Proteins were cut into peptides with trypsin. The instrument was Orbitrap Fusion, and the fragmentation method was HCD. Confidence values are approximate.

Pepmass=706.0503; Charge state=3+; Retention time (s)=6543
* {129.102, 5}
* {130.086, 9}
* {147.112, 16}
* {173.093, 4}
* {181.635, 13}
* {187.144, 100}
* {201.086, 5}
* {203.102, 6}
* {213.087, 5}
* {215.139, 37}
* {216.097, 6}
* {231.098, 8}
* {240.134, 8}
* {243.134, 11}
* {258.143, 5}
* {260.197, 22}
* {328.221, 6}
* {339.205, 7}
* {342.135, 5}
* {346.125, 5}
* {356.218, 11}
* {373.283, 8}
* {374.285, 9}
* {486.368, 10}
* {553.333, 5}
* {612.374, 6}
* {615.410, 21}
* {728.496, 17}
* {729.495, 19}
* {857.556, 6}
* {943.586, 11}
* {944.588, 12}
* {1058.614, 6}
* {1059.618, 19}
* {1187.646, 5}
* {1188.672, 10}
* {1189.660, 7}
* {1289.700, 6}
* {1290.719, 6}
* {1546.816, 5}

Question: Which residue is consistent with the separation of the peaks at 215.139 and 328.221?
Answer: The spacing of 113.082 matches leucine or isoleucine (L/I), whose residue mass is 113.084.

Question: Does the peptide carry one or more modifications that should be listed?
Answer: Negative.

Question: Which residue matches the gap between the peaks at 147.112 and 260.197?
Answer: Measured gap 113.085 versus residue mass 113.084: a match to leucine or isoleucine (L/I).

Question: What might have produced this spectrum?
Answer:
  TILGSVGAETEDSQIELLLK - 99%

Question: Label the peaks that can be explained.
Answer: 129.102 y1-H2O; 130.086 y1-NH3; 147.112 y1; 173.093 int. AE-CO; 187.144 y3++; 201.086 int. AE; 203.102 int. ET-CO; 213.087 int. ET-H2O; 215.139 b2; 216.097 int. SQ; 231.098 int. ET; 240.134 int. LGS-H2O; 243.134 int. IE; 258.143 int. LGS; 260.197 y2; 328.221 b3; 346.125 int. TED; 356.218 int. IEL; 373.283 y3; 486.368 y4; 553.333 b6-H2O; 615.410 y5; 728.496 y6; 943.586 y8; 944.588 y8 isotope; 1058.614 y9; 1187.646 y10

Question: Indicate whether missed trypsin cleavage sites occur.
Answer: No site was missed.

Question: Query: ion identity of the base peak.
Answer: m/z 187.144 corresponds to y3++, i.e. the last 3 residues (LLK), charge 2+.

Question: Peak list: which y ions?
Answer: y1, y2, y3, y4, y5, y6, y8, y9 and y10.